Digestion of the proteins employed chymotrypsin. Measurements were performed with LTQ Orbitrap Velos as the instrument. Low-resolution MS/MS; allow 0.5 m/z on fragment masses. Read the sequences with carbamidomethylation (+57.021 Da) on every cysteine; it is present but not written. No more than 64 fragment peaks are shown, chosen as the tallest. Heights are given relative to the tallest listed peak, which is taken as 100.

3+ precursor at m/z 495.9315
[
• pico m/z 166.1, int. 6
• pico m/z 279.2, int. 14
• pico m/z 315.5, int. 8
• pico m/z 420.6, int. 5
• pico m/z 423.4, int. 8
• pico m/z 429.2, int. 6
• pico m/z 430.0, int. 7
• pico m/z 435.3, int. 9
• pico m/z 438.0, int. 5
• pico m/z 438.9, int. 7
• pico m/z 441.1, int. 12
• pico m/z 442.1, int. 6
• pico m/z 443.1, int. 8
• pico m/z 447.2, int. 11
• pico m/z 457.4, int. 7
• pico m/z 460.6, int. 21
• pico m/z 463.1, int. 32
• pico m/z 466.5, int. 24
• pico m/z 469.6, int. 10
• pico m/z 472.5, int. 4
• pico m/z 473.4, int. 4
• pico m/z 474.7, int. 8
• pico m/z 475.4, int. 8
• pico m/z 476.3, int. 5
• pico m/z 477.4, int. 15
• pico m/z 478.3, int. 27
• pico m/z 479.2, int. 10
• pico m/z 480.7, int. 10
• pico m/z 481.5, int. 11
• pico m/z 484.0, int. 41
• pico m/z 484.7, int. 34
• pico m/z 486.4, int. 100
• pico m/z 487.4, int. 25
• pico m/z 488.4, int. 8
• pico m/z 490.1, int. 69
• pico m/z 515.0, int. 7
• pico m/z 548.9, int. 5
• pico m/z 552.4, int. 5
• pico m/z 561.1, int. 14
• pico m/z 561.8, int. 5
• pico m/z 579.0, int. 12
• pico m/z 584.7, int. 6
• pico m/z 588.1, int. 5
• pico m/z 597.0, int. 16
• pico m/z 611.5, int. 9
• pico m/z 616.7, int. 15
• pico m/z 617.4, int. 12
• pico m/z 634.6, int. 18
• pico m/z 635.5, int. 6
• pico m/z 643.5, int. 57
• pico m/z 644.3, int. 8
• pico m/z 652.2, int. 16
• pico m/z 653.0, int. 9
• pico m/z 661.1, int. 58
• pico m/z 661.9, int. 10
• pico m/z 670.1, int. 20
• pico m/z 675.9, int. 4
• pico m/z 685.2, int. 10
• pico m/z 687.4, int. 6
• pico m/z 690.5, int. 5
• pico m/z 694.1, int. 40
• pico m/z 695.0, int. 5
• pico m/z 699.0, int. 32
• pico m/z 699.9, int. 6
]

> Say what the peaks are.
166.1 = y1 +F; 687.4 = y6; 515.0 = y9++ +NIN; 579.0 = y10++ +K; 643.5 = y11++ +E; 694.1 = y12++ +T; 463.1 = y12+++; 597.0 = b11++; 661.1 = b12++ +K; 475.4 = y4-H2O; 441.1 = b12+++ or b4-NH3; 490.1 = precursor-H2O+++

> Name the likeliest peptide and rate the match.
VTEKNINGHQAKF
Conf.: 99%
Other contenders: none in contention

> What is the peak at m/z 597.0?
Assignment for m/z 597.0: b11++, i.e. the first 11 residues (VTEKNINGHQA), charge 2+.